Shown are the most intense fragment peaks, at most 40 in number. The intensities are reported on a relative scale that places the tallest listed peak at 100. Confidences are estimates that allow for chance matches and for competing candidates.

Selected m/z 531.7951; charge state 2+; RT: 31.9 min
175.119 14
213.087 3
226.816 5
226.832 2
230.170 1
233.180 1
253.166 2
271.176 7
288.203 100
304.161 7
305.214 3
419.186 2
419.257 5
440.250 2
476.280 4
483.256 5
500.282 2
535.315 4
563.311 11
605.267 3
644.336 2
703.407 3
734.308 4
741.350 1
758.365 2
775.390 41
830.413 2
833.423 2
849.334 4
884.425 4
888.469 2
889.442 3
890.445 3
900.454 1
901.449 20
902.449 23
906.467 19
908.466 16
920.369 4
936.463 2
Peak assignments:
175.119,y1
213.087,PD internal
271.176,y2-NH3
288.203,y2
305.214,tag ion
419.257,b1
476.280,b2
483.256,y4-NH3
500.282,y4
535.315,a3
563.311,b3
644.336,y6
758.365,b5-NH3
775.390,b5
888.469,b6
Matches:
  (tmtpro)-NGSPDLR (prob. 0.98)
PTMs: a TMTpro tag on the N-terminus; Chemical formula: C38[13C]7H76N12[15N]2O15; Theoretical neutral mass: 1061.5790 Da; Share of listed intensity explained: 60%; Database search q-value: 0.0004; Source protein: Uncharacterized protein (Bd0523, Q6MQE7); Position in protein: 475-481; Organism: Bdellovibrio bacteriovorus; Observed mass: 1061.576 Da; Order not shown by the fragments: P4-D5

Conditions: The specimen is from Bdellovibrio bacteriovorus HD100. Sample conditions: strain: HD100 and K-12 MG1655; material: cell pellet; genotype: wild type; medium: Ca/HEPES buffer. Protease used: trypsin. Instrument = Orbitrap Fusion Lumos.